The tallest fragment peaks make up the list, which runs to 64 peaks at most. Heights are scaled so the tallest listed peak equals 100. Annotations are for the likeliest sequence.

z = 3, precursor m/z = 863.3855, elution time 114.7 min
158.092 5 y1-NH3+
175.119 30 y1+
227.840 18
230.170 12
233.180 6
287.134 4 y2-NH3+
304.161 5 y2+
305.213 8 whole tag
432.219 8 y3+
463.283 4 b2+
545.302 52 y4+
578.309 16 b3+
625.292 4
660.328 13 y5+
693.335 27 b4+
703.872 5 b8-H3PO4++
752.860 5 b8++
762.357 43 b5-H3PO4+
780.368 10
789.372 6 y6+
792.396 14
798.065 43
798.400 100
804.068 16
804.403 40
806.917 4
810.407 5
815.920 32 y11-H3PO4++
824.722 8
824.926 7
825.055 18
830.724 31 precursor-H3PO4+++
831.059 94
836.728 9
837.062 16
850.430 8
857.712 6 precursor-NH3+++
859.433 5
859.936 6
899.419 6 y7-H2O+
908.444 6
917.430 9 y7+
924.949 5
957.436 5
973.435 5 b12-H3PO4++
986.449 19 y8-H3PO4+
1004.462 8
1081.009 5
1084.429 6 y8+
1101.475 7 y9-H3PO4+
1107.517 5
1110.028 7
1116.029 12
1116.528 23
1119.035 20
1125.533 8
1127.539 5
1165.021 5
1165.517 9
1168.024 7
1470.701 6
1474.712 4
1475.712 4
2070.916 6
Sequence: [TMTpro]-GTDDS[Phospho]PK[TMTpro]DS[Phospho]QEDLQER (confidence 99%)
Theoretical neutral mass: 2587.1337 Da
Matched intensity: 37%
Backbone bonds with an ion: 11 of 15
Neutral mass: 2587.135 Da
Residues whose order the peaks leave open: G1-T2, S5-D8

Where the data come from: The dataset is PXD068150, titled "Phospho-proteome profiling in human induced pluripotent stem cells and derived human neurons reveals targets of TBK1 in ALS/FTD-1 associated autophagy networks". The sample is from Homo sapiens. Conditions of this sample: method: TMTpro 18-plex, Orbitrap HCD MS2. Digestion: trypsin. Ions fragmented via HCD.